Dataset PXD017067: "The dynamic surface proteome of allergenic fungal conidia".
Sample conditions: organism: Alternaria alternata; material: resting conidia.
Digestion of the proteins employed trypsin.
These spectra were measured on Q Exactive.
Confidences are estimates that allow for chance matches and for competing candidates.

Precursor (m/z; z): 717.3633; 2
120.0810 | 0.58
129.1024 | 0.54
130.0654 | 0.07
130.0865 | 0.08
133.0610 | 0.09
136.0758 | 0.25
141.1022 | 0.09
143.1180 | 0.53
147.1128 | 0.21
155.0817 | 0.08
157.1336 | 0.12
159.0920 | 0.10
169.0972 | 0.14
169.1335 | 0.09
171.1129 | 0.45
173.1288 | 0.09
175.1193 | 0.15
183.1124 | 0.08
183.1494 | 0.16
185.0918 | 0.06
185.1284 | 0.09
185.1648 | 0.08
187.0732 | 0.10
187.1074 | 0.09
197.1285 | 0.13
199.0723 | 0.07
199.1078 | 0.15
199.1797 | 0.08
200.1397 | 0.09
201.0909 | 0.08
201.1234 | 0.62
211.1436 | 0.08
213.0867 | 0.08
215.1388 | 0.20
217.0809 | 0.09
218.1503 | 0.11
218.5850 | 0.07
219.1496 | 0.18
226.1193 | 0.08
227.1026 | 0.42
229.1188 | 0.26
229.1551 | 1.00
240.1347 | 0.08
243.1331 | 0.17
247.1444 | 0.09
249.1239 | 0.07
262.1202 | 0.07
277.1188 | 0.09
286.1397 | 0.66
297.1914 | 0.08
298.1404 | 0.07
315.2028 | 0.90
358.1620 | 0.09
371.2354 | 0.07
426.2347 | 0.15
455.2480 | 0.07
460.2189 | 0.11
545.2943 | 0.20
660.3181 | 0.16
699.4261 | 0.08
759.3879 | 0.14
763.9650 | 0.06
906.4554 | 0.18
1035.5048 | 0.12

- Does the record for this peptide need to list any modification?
  None to report.

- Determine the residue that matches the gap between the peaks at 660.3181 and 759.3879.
  The interval measures 99.0698 and matches valine (V), residue mass 99.0684.

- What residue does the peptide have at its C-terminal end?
  Lysine, symbol K.

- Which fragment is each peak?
    147.11 y1+
  218.15 y2+
  315.20 y3+
  545.29 y5+
  660.32 y6+
  759.39 y7+
  906.46 y8+
  1035.50 y9+
  171.11 b2+
  286.14 b3+
  129.10 y1-H2O+
  130.09 y1-NH3+
  200.14 y2-H2O+
  201.12 y2-NH3+
  297.19 y3-H2O+
  426.23 y4-H2O+
  143.12 a2+
  141.10 internal-PA-CO
  169.10 internal-PA
  199.07 internal-DT-H2O
  199.11 internal-EP-CO
  215.14 internal-IE-CO
  217.08 internal-DT
  219.15 internal-FV-CO
  227.10 internal-EP
  229.12 internal-LD
  243.13 internal-IE
  247.14 internal-FV
  249.12 internal-EF-CO
  277.12 internal-EF
  298.14 internal-EPA
  358.16 internal-DIE
  120.08 imm(F)

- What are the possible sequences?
  - GLDIEFVDTEPAK, probability 99%

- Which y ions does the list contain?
  y1, y2, y3, y5, y6, y7, y8 and y9.